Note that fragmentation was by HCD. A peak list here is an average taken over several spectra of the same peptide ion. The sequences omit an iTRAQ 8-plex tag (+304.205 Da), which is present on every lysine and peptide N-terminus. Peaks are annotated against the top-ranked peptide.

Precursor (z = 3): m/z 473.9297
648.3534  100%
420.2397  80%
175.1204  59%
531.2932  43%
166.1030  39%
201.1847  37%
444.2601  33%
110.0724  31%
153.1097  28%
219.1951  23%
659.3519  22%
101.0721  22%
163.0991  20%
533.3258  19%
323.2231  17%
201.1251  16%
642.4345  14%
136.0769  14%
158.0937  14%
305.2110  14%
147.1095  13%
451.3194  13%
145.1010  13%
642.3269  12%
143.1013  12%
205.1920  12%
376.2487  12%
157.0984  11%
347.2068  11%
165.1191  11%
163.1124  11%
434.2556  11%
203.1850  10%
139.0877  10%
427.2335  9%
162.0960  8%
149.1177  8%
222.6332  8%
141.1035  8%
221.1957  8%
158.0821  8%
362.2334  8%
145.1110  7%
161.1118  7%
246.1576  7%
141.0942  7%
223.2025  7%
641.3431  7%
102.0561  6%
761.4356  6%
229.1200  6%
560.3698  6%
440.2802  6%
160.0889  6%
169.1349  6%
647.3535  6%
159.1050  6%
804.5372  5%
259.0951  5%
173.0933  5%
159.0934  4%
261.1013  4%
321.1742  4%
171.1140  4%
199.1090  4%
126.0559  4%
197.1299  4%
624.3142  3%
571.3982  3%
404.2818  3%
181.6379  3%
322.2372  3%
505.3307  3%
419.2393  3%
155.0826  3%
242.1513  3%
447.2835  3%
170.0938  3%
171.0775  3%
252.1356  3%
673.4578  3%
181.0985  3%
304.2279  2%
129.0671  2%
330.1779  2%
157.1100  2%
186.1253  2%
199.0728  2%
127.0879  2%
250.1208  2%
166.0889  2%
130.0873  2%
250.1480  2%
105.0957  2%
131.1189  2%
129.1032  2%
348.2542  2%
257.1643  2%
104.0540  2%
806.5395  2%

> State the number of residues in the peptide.
Residues: 10.

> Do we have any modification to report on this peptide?
No, none.

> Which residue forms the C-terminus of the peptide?
Arginine, i.e. R.

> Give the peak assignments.
y1 +R 175.1204, y2 +A 246.1576, y3 +T 347.2068, y4 +P 444.2601, y4++ 222.6332, y5 +S 531.2932, y6 +Q 659.3519, y6++ 330.1779, b1 +D 420.2397, b2 +I 533.3258, b3 +D 648.3534, b4 +I 761.4356, y1-H2O 157.1100, y1-NH3 158.0937, y4-NH3 427.2335, y6-H2O 641.3431, y6-NH3 642.3269, y6-H2O++ 321.1742, a2 505.3307, int. TA-CO 145.1010, int. TA-H2O 155.0826, int. PT-CO 171.1140, int. TA 173.0933, int. PT-H2O 181.0985, int. PT 199.1090, int. ID-CO 201.1251, int. ID 229.1200, int. IQ 242.1513, Imm-Q 101.0721, whole tag 305.2110

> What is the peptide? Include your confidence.
#1 DIDIQSPTAR [0.99]

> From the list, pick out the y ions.
y1, y2, y3, y4, y5 and y6.

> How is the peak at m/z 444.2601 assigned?
The peak at m/z 444.2601 is the ion y4, which here means the last 4 residues (PTAR), charge 1+.